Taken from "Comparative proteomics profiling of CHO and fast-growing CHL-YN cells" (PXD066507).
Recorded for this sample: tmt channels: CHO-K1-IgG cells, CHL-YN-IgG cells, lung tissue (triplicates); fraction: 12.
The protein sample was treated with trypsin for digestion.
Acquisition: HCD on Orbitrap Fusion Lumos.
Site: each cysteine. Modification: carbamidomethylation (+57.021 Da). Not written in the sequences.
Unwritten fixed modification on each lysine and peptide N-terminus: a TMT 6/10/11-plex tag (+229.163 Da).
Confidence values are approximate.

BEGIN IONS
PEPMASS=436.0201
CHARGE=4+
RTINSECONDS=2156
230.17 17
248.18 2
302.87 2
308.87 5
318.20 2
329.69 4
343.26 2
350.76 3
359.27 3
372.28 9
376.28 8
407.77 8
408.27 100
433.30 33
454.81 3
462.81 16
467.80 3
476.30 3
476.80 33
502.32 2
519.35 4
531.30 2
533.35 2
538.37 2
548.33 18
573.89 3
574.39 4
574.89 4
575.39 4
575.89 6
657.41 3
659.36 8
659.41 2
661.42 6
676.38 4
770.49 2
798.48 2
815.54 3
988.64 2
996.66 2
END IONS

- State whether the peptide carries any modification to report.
  Yes, the peptide is modified: deamidation on N7.

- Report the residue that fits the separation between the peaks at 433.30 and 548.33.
  A difference of 115.03 is observed; it matches asparagine (N) with deamidation, residue mass 115.03.

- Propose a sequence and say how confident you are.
  * IKDHLQN(deam)GK 99%

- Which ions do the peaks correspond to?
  [(376.28, "y1 +K"), (433.30, "y2 +G"), (548.33, "y3 +N(deam)"), (676.38, "y4 +Q"), (343.26, "b1 +I"), (350.76, "b2^2+ +K"), (815.54, "b3 +D"), (408.27, "b3^2+"), (476.80, "b4^2+ +H"), (318.20, "b4^3+"), (533.35, "b5^2+ +L"), (531.30, "y3-NH3"), (659.36, "y4-NH3"), (467.80, "b4-H2O^2+"), (230.17, "cleaved tag")]

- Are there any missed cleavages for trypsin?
  The chain stayed uncut after K2, which makes 1.

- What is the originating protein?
  Nucleolar RNA helicase 2 (LOC100774208, A0A8C2MB35), residues 314 to 322; the same sequence is also encoded elsewhere (other genes: 1).